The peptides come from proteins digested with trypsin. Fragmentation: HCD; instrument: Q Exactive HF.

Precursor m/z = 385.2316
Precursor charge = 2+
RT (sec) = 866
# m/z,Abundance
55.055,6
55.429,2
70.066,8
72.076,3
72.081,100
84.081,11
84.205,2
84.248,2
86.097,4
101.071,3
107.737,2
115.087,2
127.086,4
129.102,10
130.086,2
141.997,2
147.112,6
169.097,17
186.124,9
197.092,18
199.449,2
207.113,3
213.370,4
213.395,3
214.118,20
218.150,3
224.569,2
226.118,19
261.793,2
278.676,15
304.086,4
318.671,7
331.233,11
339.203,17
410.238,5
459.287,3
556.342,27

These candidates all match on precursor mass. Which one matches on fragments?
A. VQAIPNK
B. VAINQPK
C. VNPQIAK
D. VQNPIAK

C. The number of matched b and y ions is 1 for A, 1 for B, 7 for C and 3 for D.

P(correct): 99%
Peaks accounted for: {"70.07": "immonium P", "72.08": "immonium V", "84.08": "immonium K-NH3", "86.10": "immonium L/I", "101.07": "immonium Q", "129.10": "y1-H2O", "130.09": "y1-NH3", "147.11": "y1", "186.12": "a2", "197.09": "b2-NH3", "214.12": "b2", "218.15": "y2", "226.12": "int PQ", "278.68": "y5^2+", "331.23": "y3", "339.20": "int PQI", "410.24": "int PQIA", "459.29": "y4", "556.34": "y5"}